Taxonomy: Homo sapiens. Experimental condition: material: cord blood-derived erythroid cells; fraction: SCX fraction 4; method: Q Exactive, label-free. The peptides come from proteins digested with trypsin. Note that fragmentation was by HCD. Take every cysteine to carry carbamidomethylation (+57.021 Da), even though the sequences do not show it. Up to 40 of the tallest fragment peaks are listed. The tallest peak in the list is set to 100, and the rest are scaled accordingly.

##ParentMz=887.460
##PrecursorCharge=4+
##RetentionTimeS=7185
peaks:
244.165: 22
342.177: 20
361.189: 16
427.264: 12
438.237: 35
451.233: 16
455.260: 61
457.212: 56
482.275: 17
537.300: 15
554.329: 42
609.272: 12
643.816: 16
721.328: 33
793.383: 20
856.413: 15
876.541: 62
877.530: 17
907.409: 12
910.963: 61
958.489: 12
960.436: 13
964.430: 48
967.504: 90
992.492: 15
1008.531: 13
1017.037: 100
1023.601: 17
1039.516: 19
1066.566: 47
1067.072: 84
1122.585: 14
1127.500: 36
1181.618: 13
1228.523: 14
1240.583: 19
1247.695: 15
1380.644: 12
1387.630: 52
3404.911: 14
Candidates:
* AVGNIVTGTDEQTQVVLNCDALSHFPALLTHPK isolated at M+1 | 0.85
* other | 0.15
PTMs: only the fixed ones; Molecular formula: C155H249N43O50S; Intensity explained: 61%; Taxon: Homo sapiens; Neutral mass: 3545.811 Da (M+1 peak); Order not fixed by the main ion series: A1-N4, T7-Q14, N18-L22, S23-H24, P26-L29, T30-H31, P32-K33
Labelled peaks:
m/z 244.17: y2
m/z 342.18: b4
m/z 438.24: b5-NH3
m/z 455.26: b5
m/z 482.28: y4
m/z 537.30: b6-NH3
m/z 554.33: b6
m/z 876.54: y8
m/z 910.96: y16++
m/z 958.49: y17-H2O++
m/z 967.50: y17++
m/z 1008.53: y18-NH3++
m/z 1017.04: y18++
m/z 1023.60: y9
m/z 1039.52: b11-H2O
m/z 1066.57: y19++
m/z 1067.07: y19++ 13C
m/z 1247.70: y11